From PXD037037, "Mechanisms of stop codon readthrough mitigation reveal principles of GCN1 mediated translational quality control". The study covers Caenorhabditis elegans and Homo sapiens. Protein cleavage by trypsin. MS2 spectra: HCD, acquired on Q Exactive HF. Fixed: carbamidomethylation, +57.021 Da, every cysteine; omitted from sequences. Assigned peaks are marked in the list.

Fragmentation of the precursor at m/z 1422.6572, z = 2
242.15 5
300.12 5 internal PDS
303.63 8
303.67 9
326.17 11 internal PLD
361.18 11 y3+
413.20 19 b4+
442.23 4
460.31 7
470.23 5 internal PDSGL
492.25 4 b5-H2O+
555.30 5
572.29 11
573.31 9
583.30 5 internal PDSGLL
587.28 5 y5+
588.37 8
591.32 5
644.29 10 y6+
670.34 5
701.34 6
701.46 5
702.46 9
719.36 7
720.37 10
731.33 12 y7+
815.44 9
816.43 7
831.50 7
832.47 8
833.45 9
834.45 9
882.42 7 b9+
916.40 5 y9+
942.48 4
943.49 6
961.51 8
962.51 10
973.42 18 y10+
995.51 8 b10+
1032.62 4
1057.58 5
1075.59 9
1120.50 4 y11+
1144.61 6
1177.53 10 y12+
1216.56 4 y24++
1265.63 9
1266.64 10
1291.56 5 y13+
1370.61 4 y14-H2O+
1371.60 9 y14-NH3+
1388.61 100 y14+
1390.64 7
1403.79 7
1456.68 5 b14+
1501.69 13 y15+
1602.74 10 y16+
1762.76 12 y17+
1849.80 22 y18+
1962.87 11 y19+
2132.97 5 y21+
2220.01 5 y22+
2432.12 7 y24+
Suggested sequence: SPLDPDSGLLSCTLPNGFGGQSGPEGER (99%)
Molecular formula: C119H186N34O45S
Mass error: -1.2 ppm
Bonds covered: 18 of 27
From protein: Sentrin-specific protease 3 (SENP3, Q9H4L4)
Location: 232-259
Organism: Homo sapiens
Precursor neutral mass: 2843.300 Da
Order taken from the database: S1-D4, P5-D6, G8-L9, G20-Q21, P24-E25, G26-R28